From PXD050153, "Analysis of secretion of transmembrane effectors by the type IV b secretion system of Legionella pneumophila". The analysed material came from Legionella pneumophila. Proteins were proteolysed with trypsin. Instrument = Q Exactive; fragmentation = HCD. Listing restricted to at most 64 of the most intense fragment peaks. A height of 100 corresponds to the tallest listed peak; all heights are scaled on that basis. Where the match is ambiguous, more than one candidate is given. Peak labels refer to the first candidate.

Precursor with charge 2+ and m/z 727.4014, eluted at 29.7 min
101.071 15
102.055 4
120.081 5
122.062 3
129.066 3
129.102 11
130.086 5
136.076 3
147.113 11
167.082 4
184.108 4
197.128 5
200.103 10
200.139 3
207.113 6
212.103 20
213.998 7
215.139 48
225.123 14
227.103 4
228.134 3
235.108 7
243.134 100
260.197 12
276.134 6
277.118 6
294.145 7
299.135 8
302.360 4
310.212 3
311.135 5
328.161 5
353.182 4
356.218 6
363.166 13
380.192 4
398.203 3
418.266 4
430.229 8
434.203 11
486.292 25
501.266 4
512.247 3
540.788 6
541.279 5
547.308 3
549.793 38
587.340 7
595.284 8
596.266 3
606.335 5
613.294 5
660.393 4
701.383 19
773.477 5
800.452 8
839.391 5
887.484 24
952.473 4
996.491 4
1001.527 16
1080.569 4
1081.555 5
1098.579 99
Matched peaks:
147.113  y1
260.197  y2
486.292  y4
587.340  y5
701.383  y6
800.452  y7
887.484  y8
1001.527  y9
501.266  y9++
1098.579  y10
549.793  y10++
606.335  y11++
243.134  b2
356.218  b3
129.102  y1-H2O
130.086  y1-NH3
1080.569  y10-H2O
1081.555  y10-NH3
540.788  y10-H2O++
541.279  y10-NH3++
225.123  b2-H2O
102.055  a1
215.139  a2
184.108  int(PN-CO)
212.103  int(PN)
227.103  int(PE)
299.135  int(PNS)
398.203  int(PNSV)
512.247  int(PNSVN)
613.294  int(PNSVNT)
Putative peptide: ELIPNSVNTPEIK
Conf.: 99%
Calculated monoisotopic mass: 1452.7824 Da
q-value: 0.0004
Observed mass: 1452.788 Da
Specificity: one end was not made by the enzyme
Order not fixed by the main ion series: E1-L2, P10-E11